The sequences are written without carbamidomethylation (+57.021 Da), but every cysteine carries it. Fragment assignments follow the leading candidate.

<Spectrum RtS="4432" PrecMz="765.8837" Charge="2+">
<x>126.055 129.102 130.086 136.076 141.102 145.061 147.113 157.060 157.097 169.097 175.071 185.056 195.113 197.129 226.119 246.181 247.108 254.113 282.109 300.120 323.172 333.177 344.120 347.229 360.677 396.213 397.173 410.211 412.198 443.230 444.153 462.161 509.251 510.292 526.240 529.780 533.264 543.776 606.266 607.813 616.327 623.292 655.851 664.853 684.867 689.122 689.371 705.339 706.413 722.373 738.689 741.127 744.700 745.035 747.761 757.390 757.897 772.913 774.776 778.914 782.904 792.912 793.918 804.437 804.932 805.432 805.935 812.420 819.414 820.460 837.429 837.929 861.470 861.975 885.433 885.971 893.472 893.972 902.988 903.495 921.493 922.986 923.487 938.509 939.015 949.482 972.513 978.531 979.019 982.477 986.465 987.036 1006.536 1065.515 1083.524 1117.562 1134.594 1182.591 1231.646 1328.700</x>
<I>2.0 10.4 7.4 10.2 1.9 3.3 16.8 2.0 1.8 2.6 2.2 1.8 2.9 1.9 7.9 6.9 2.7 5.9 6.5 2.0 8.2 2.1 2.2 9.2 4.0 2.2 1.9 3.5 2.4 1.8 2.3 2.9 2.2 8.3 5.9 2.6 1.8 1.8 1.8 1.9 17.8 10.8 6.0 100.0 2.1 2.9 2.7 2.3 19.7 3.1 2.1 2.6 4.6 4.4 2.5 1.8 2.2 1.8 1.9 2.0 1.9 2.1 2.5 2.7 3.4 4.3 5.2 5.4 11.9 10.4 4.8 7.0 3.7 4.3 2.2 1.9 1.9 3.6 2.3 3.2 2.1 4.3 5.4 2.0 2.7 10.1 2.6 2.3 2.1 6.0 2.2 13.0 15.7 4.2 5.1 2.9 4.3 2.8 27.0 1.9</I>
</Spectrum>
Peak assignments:
- 147.113: y1 +K
- 246.181: y2 +V
- 347.229: y3 +T
- 510.292: y4 +Y
- 706.413: y6 +PV
- 820.460: y7 +N
- 1006.536: y8 +W
- 1134.594: y9 +Q
- 1231.646: y10 +P
- 616.327: y10 2+
- 1328.700: y11 +P
- 664.853: y11 2+
- 300.120: b3 +DSP
- 397.173: b4 +P
- 129.102: y1-H2O
- 130.086: y1-NH3
- 1117.562: y9-NH3
- 607.813: y10-NH3 2+
- 655.851: y11-H2O 2+
- 185.056: b2-H2O
- 282.109: b3-H2O
- 175.071: a2
- 195.113: int. PP
- 197.129: int. PV
- 226.119: int. PQ
- 323.172: int. PPQ
- 412.198: int. PQW
- 509.251: int. PPQW
- 526.240: int. PQWN
- 623.292: int. PPQWN
- 136.076: imm. Y
Top candidate: DSPPQWNPVYTVK [0.99]
Monoisotopic mass: 1529.7514 Da; Share of listed intensity explained: 59%; Bond coverage: 10 of 12; Taxon: Trichoplusia ni; Observed mass: 1529.753 Da

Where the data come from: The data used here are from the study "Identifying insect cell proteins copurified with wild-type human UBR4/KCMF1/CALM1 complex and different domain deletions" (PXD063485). Origin (species): Trichoplusia ni. Sample conditions: strain: High Five cells; material: purified recombinant human UBR4/KCMF1/CALM1 complex with copurified insect proteins; extract: HisTrap affinity and size-exclusion purification. Peptides were generated by digestion with trypsin. The spectra come from Orbitrap Exploris 480, and fragmentation was by HCD.